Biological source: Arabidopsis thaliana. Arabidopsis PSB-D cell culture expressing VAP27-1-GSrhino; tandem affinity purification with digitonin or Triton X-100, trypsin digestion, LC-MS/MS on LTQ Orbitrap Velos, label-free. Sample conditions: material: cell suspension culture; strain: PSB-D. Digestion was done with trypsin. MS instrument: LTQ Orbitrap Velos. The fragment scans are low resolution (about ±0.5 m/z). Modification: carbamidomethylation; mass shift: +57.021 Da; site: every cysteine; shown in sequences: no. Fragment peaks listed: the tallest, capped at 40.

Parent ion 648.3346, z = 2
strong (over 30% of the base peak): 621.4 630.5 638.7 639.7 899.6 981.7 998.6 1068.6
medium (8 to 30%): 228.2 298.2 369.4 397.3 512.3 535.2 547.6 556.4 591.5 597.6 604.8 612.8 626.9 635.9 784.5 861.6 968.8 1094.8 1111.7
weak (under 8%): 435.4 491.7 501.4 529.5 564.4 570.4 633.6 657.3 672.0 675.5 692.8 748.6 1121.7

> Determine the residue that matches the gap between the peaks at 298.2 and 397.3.
The two peaks differ by 99.1; this matches valine (V), residue mass 99.1.

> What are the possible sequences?
- SPLVDYGEIFR	0.99

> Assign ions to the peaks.
298.2 (b3+) | 369.4 (a4+) | 397.3 (b4+) | 435.4 (y3+) | 512.3 (b5+) | 556.4 (y9++) | 564.4 (y4+) | 604.8 (y10++) | 621.4 (y5+) | 639.7 (p-H2O++) | 657.3 (b6-H2O+) | 675.5 (b6+) | 784.5 (y6+) | 861.6 (b8+) | 899.6 (y7+) | 998.6 (y8+) | 1111.7 (y9+) | 1121.7 (b10+)

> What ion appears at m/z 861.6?
m/z 861.6 corresponds to b8+, i.e. the first 8 residues (SPLVDYGE), charge 1+.